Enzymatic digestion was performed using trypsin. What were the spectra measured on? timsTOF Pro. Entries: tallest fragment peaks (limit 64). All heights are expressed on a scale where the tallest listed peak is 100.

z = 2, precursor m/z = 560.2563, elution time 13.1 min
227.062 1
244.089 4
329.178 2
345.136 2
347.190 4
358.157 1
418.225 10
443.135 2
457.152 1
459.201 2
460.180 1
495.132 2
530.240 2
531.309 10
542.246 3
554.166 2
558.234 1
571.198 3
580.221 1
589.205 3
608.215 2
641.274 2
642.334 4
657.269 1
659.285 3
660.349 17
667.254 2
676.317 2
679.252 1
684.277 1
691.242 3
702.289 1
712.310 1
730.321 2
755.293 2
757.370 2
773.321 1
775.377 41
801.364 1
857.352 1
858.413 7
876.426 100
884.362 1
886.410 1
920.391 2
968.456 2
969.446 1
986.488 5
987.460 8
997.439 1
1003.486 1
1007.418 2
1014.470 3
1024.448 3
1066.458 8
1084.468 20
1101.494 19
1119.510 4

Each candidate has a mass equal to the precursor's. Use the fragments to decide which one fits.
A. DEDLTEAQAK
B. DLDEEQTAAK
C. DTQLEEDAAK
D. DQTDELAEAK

D, peptide DQTDELAEAK. Matched b and y ion counts: 0 for A, 0 for B, 2 for C and 11 for D.

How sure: confident, 99%
Ion assignments: 227.062 b(2)-NH3 | 244.089 b(2) | 329.178 y(3)-H2O | 345.136 b(3) | 347.190 y(3) | 358.157 DEL internal | 418.225 y(4) | 443.135 b(4)-NH3 | 459.201 TDEL internal | 531.309 y(5) | 571.198 b(5)-H2O | 589.205 b(5) | 642.334 y(6)-H2O | 660.349 y(6) | 684.277 b(6)-H2O | 702.289 b(6) | 757.370 y(7)-H2O | 773.321 b(7) | 775.377 y(7) | 858.413 y(8)-H2O | 876.426 y(8) | 884.362 b(8)-H2O | 987.460 y(9)-NH3 | 1119.510 precursor